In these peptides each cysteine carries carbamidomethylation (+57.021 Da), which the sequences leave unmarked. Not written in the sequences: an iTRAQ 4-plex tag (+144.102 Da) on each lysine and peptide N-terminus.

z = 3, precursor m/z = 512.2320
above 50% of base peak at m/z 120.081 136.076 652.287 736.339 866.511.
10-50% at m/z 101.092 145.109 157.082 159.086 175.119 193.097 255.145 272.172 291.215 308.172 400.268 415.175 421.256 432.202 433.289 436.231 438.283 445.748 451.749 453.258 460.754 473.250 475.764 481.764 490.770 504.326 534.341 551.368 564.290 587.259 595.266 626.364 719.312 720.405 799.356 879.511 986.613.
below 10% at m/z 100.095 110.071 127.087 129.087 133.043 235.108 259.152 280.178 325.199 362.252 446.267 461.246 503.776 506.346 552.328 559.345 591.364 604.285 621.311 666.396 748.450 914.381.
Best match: YQQGDFGYCPR (confidence 99%)
Theoretical neutral mass: 1533.6792 Da | Explained intensity: 51% | Bond coverage: 10 of 10 | Order taken from the database: none
Annotated peaks: 652.287 -> y5; 120.081 -> immonium F; 736.339 -> b5; 136.076 -> immonium Y; 432.202 -> y3; 595.266 -> y4; 308.172 -> b1; 799.356 -> y6; 272.172 -> y2; 255.145 -> y2-17; 436.231 -> b2; 175.119 -> y1; 145.109 -> cleaved tag; 564.290 -> b3; 415.175 -> y3-17; 719.312 -> b5-17; 133.043 -> immonium C(cam); 621.311 -> b4; 604.285 -> b4-17; 280.178 -> a1; 914.381 -> y7

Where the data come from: organism=Mus musculus. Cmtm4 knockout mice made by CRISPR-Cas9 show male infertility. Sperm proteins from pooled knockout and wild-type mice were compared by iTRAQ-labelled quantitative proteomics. Sample conditions: material: sperm; itraq mix: Cmtm4 knockout and wild type. Digestion of the proteins employed trypsin. Analysis was carried out on Q Exactive.